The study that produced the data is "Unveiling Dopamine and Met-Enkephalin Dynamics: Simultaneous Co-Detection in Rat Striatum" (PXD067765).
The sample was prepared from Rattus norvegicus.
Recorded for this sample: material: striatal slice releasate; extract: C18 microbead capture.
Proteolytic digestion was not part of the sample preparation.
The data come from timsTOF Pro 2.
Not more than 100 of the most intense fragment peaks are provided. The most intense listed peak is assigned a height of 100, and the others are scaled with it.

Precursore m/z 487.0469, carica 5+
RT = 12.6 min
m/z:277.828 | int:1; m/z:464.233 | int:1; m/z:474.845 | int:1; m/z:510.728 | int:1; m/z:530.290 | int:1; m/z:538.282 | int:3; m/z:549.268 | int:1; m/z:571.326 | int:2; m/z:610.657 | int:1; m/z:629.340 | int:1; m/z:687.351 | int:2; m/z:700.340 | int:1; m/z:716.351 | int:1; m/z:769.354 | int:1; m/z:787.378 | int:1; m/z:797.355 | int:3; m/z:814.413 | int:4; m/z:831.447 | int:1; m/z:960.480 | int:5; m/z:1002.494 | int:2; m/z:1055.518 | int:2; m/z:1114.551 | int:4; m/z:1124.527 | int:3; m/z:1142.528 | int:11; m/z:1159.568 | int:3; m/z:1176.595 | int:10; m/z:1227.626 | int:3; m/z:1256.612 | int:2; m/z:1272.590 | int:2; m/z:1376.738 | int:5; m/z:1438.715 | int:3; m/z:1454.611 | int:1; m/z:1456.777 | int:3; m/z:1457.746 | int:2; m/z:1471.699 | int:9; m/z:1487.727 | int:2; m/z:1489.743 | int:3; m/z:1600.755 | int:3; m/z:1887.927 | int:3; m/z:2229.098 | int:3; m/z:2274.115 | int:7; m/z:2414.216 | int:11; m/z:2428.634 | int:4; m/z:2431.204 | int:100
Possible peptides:
  NEREREIQSITDESRGSIRR (90%)
Mods: none
Theoretical neutral mass: 2430.2324 Da
Precursor mass error: -14.1 ppm
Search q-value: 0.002
Protein: Solute carrier family 12 member 5 (Slc12a5, Q63633)
Location: 947-966
Organism: Rattus norvegicus
Neutral mass: 2430.198 Da
Order taken from the database: N1-I7, S14-R20
What each peak is:
ion	m/z
y7^3	277.828
b7^2	464.233
y9^2	538.282
y5-NH3	571.326
b6-NH3	797.355
b8	1055.518
a9	1114.551
b9-H2O	1124.527
b9	1142.528
y10-NH3	1159.568
y10	1176.595
y12	1376.738
b12	1471.699
y13-NH3	1487.727
b13	1600.755
precursor	2431.204